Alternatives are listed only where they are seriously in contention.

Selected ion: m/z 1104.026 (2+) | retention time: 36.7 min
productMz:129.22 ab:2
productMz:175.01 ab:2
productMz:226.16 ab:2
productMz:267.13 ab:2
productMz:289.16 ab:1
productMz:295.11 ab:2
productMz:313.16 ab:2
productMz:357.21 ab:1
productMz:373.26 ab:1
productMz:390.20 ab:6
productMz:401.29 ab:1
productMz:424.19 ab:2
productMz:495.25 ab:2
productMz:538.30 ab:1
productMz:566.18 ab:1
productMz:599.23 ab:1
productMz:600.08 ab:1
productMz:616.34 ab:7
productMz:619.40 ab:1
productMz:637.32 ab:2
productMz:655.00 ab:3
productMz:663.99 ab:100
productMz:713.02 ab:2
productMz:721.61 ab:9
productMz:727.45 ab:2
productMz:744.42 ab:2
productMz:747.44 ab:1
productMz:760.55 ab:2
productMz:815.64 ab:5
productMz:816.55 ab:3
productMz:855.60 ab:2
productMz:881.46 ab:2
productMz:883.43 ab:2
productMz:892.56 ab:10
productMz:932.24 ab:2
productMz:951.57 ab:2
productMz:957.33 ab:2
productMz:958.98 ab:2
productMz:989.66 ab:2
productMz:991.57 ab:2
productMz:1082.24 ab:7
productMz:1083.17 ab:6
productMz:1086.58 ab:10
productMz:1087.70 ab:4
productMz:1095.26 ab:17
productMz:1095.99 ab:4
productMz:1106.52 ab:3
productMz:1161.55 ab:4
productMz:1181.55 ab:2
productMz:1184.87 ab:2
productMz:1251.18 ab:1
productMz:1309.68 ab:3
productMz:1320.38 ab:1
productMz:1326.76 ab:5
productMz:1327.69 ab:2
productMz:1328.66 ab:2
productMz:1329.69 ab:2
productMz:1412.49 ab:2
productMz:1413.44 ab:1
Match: FFEAAAEDGAGLQRQPETGGR (prob. 0.99)
Elemental formula: C94H143N29O33 | Monoisotopic mass: 2206.0403 Da | Intensity explained: 64% | Cleavages seen: 9 of 20 | Observed mass: 2206.037 Da | Residues the ladder does not order: A4-E7, G9-R14, P16-E17
Interpreted peaks:
175.01	y1
289.16	y3
295.11	b2
390.20	y4
616.34	y6
655.00	y13-18(2+)
663.99	y13(2+)
721.61	y14(2+)
744.42	y7
881.46	b8
892.56	y18(2+)
991.57	b10-18
1095.26	precursor-18(2+)
1161.55	b12-18
1309.68	y13-17
1326.76	y13
1327.69	y13 isotope

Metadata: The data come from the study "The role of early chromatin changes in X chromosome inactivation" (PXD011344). The biological source of the sample is Mus musculus. Nuclear extracts, anti-FLAG M2 magnetic bead IP, on-bead trypsin/LysC digestion, C18 StageTip desalting; nano-LC on 50 cm C18 column, 100 min gradient, Orbitrap Fusion with HCD fragmentation and ion trap MS2; label-free quantification. Recorded for this sample: strain: TX1072 female embryonic stem cell line or derived clone; material: embryonic stem cell nuclear extract; extract: anti-FLAG immunoprecipitation, on-bead digest. The proteins were cleaved with trypsin. Mass spectrometer Orbitrap Fusion, fragmentation HCD. Expect fragment mass errors of up to 0.5 m/z.